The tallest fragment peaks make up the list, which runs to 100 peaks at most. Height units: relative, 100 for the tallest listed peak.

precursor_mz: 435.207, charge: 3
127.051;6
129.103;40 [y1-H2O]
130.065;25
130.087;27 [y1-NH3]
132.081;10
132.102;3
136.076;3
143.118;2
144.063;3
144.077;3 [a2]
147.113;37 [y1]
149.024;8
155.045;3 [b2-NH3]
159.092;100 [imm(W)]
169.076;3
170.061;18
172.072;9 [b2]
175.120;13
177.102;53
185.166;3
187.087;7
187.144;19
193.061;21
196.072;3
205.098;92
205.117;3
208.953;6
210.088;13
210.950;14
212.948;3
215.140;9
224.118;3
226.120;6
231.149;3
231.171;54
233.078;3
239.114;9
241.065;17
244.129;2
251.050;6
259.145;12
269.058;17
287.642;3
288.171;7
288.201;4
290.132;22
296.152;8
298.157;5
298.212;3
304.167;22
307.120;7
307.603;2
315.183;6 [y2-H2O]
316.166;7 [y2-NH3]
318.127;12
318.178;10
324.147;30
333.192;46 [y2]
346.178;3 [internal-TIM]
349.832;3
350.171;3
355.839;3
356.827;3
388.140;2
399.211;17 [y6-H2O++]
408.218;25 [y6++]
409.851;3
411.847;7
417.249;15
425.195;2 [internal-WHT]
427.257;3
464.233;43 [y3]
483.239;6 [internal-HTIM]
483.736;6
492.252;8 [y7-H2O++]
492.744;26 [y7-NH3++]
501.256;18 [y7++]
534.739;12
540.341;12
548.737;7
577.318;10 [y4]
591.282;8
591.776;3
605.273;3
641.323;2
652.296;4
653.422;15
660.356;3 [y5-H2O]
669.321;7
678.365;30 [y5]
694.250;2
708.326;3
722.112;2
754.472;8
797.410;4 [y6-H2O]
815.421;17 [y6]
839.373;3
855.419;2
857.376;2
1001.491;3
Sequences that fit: {"NGMWHTIMWK": 0.99}
Elemental formula: C60H86N16O13S2
Calculated mass: 1302.6002 Da
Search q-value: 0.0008
Measured neutral mass: 1302.599 Da

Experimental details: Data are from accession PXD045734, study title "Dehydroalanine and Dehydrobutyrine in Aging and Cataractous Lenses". The material is from Homo sapiens. Sample details: material: lens fiber cells; extract: urea-insoluble fraction. Digestion enzyme: trypsin. The mass spectrometer used was Q Exactive, with HCD as the fragmentation method.